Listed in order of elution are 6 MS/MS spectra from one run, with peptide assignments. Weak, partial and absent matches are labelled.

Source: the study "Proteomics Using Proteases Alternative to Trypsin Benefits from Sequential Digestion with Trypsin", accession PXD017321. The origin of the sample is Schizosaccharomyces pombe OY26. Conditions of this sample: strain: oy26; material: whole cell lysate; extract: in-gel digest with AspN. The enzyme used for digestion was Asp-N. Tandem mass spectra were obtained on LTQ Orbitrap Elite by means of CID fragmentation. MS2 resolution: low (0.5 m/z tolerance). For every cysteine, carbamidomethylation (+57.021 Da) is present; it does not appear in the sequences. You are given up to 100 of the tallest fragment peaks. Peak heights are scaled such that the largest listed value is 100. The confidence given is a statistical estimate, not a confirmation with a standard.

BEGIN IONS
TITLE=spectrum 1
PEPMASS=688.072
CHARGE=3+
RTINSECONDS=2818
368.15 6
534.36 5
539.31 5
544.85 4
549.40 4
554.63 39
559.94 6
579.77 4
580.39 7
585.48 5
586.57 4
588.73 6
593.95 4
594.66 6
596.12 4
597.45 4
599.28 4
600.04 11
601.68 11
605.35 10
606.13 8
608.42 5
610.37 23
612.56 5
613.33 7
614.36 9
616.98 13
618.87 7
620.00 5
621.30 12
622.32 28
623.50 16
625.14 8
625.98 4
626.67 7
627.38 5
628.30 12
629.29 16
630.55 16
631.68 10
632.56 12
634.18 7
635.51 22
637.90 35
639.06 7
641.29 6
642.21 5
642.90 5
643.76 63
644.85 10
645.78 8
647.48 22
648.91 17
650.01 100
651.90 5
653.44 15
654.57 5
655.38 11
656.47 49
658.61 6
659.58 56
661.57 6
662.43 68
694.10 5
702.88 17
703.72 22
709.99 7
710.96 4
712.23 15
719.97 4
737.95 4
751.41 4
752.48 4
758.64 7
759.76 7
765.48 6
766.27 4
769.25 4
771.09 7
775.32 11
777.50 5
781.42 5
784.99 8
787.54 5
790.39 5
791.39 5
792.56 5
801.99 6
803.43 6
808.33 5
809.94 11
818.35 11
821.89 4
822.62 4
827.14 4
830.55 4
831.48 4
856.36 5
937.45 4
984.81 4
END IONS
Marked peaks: y9++ = 554.63, y11++ = 647.48, y12++ = 712.23, y16+++ = 650.01, b5-H2O = 622.32, b11-H2O++ = 632.56
Proposed sequence: DRLVREGEVVKRTRHIV [98%]
Mods: none
Calculated monoisotopic mass: 2061.1919 Da
Matched intensity: 19%
Backbone bonds with an ion: 4 of 16
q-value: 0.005
Protein: ATP synthase subunit alpha, mitochondrial (atp1, P24487)
Stretches of unproven order: R2-R5, G7-E8, V9-V17

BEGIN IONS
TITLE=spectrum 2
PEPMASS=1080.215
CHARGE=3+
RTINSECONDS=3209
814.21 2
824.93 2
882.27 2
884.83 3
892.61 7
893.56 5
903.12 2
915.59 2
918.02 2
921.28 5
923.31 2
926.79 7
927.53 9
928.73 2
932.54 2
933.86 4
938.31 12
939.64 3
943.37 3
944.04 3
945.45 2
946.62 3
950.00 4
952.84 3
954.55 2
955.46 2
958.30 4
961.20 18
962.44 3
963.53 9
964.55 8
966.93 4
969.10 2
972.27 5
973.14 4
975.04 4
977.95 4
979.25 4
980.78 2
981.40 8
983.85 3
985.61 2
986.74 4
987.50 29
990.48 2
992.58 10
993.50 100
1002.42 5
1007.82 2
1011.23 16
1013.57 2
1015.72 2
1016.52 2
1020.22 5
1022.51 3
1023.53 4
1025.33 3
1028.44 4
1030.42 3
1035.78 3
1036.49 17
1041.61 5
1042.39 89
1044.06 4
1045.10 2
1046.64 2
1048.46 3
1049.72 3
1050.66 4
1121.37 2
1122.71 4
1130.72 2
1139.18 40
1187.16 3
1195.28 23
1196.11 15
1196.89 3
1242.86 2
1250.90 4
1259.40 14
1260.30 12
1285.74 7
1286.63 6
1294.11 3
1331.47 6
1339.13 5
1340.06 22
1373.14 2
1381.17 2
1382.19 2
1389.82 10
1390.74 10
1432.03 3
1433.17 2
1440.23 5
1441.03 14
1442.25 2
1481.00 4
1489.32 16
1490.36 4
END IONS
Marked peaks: y18++ = 961.20, y22++ = 1195.28, y23++ = 1259.40, y25++ = 1389.82, b8 = 963.53, y10-NH3 = 987.50
Proposed sequence: DFPTTCKIKQVHTLQRHGSRNPTGGNAAF [90%]
Mods: only the fixed ones
Calculated monoisotopic mass: 3237.6214 Da
Matched intensity: 14%
Backbone bonds with an ion: 5 of 28
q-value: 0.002
Protein: Acid phosphatase (pho1, P08091)
Stretches of unproven order: D1-T4, T5-C6, K9-V11, H12-F29

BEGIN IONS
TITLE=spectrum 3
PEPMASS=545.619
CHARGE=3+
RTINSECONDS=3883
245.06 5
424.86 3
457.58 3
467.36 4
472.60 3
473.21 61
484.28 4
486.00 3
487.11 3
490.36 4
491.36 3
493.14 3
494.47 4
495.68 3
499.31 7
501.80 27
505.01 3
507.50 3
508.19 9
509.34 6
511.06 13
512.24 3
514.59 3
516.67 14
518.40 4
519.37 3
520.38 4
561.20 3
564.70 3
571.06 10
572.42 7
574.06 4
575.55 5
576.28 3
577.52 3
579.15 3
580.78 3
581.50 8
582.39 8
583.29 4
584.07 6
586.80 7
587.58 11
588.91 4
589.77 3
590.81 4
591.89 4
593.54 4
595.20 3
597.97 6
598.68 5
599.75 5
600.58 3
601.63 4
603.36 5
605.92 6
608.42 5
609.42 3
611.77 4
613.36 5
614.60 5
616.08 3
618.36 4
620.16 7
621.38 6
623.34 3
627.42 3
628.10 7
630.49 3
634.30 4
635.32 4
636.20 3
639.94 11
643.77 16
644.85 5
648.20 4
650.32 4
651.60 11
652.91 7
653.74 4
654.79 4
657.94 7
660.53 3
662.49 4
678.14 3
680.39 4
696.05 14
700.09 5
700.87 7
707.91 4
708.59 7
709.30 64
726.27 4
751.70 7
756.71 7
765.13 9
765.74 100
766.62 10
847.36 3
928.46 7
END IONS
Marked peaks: y12++ = 696.05, b2 = 245.06, b11++ = 651.60, b12++ = 709.30, b12+++ = 473.21, b13++ = 765.74
Proposed sequence: DELMKKLARSEDIS [80%]

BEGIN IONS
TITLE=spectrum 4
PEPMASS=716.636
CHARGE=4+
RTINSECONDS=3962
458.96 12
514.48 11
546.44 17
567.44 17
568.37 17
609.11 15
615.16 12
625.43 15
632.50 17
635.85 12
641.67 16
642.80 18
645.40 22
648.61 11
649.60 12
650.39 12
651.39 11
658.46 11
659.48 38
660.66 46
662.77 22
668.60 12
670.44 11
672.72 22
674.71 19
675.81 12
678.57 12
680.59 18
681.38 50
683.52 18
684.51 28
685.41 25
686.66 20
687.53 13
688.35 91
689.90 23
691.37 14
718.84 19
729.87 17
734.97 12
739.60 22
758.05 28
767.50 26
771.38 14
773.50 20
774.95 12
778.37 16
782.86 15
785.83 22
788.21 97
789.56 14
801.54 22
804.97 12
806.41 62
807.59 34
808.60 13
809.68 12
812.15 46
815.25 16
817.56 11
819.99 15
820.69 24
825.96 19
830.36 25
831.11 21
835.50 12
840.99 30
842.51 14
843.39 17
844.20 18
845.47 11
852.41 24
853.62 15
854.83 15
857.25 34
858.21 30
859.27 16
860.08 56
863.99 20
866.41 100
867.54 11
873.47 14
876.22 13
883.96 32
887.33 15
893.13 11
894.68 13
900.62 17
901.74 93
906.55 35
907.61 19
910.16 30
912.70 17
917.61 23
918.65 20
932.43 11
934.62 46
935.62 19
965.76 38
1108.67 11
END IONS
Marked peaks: y5 = 546.44, y6 = 659.48, y7 = 806.41, y8 = 934.62, b15++ = 801.54, b16++ = 866.41, b17++ = 901.74, b18++ = 965.76, b25+++ = 906.55, y7 isotope = 807.59, y8 isotope = 935.62
Proposed sequence: DTASKFGHGRFQTPAEAKQFLGTLKK [99%]
Mods: none
Calculated monoisotopic mass: 2862.5141 Da
Matched intensity: 22%
Backbone bonds with an ion: 8 of 25
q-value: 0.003
Stretches of unproven order: D1-A15, G22-K25

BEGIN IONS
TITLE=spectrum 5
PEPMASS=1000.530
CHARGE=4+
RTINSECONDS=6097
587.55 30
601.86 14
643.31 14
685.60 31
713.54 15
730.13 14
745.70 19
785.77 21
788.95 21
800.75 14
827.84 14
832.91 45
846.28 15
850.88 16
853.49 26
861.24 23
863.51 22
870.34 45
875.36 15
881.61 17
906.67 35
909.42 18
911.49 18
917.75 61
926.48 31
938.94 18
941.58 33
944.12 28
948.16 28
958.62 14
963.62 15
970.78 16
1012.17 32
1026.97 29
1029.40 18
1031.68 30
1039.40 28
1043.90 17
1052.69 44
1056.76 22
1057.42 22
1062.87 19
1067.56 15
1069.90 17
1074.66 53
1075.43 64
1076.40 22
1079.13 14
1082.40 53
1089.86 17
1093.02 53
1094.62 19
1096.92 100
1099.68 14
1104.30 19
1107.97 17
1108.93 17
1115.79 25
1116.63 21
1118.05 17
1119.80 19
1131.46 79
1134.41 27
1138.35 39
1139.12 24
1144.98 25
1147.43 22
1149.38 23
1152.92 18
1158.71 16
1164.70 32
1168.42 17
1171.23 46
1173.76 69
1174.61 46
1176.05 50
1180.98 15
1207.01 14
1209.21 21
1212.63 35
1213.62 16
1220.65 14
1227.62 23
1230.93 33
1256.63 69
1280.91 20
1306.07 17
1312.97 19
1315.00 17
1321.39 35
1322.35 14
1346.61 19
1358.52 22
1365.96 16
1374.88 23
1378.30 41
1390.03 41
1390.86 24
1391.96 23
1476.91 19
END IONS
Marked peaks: y10 = 1173.76, y12 = 1390.03, y19++ = 1074.66, y20++ = 1131.46, y21++ = 1212.63, y22++ = 1256.63, b15++ = 870.34, b23++ = 1306.07, y10 isotope = 1174.61, y12 isotope = 1390.86
Proposed sequence: DFAKKLEAKSQLESYISNIETTISEPNVMMKLKRG [99%]
Mods: none
Calculated monoisotopic mass: 3998.0857 Da
Matched intensity: 18%
Backbone bonds with an ion: 6 of 34
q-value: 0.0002
Protein: Ribosome-associated molecular chaperone sks2 (sks2, Q10284)
Stretches of unproven order: D1-E13, S17-I23, S24-E25, P26-G35

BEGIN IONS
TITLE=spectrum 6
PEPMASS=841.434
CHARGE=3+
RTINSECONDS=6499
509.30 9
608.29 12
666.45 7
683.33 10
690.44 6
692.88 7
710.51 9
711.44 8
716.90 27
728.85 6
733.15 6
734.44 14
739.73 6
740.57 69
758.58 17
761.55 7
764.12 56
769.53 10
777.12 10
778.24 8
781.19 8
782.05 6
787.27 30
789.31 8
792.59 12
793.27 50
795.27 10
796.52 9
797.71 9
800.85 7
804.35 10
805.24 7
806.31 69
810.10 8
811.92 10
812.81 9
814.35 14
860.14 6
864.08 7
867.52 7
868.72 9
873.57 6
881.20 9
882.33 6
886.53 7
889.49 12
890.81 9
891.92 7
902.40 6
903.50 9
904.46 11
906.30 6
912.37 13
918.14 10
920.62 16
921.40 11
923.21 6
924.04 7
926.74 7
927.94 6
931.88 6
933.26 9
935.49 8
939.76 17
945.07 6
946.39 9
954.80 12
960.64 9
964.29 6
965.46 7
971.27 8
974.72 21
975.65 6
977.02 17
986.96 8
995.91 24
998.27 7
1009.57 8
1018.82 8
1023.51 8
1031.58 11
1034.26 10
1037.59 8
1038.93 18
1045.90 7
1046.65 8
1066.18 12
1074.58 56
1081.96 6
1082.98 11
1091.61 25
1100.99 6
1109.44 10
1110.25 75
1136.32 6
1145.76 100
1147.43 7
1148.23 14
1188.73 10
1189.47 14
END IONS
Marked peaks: y19++ = 920.62, y20++ = 977.02, y21++ = 1034.26, b6 = 683.33, b7 = 740.57, b10 = 1023.51, b22+++ = 764.12, b23++ = 1188.73, b9-NH3 = 935.49, b21++ or y11-NH3 = 1109.44
Proposed sequence: DLINNLGVIAKSGTKQFM(+15.99)EAAASGA [90%]
Mods: oxidation on M18
Calculated monoisotopic mass: 2521.2846 Da
Matched intensity: 15%
Backbone bonds with an ion: 7 of 24
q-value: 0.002
Protein: Heat shock protein 90 homolog (swo1, P41887)
Stretches of unproven order: D1-N4, V8-A10, K11-A22, G24-A25